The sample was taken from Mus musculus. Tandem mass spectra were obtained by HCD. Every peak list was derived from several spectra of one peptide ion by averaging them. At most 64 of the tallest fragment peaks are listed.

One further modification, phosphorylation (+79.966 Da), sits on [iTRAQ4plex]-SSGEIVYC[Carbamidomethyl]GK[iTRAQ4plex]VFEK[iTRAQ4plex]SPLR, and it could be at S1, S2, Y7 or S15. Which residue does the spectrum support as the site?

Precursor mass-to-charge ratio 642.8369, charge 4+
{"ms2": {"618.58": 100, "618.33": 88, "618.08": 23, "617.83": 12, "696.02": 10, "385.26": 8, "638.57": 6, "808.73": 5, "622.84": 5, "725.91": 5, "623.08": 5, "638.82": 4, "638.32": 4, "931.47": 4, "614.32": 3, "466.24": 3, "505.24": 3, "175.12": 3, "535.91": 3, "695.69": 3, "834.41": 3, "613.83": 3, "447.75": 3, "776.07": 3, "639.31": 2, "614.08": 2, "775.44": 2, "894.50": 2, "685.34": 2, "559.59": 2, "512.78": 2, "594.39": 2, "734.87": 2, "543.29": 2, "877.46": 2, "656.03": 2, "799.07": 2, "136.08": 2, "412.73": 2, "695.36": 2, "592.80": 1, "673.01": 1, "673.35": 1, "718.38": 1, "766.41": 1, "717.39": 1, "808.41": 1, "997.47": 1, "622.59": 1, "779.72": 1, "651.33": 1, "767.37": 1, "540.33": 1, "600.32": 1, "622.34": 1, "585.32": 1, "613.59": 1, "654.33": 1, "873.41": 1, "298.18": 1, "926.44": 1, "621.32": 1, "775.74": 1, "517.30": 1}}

The answer is S15, corresponding to [iTRAQ4plex]-SSGEIVYC[Carbamidomethyl]GK[iTRAQ4plex]VFEK[iTRAQ4plex]S[Phospho]PLR. It is S15, and not Y7, that fits y5^2+ at 412.73, b10^2+ at 685.34 and b11^2+ at 734.87. S15 fits b4 at 505.24, b10^2+ at 685.34 and b11^2+ at 734.87; the alternative, S2, fails to. S15 fits b4 at 505.24, b10^2+ at 685.34 and b11^2+ at 734.87; the alternative, S1, fails to.

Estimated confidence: 98%
Fragment matches:
136.08 → Imm-Y
175.12 → y1
385.26 → y3
412.73 → y5^2+
505.24 → b4
600.32 → y8^2+
618.33 → b5
638.32 → parent-H2O^4+
638.57 → parent-NH3^4+
638.82 → parent-NH3^4+ isotope
673.01 → b14^3+
673.35 → b14^3+ isotope
685.34 → b10^2+
717.39 → b6
725.91 → b11-H2O^2+
734.87 → b11^2+
779.72 → y17^3+
808.41 → b12^2+
877.46 → y12-H3PO4^2+
926.44 → y12^2+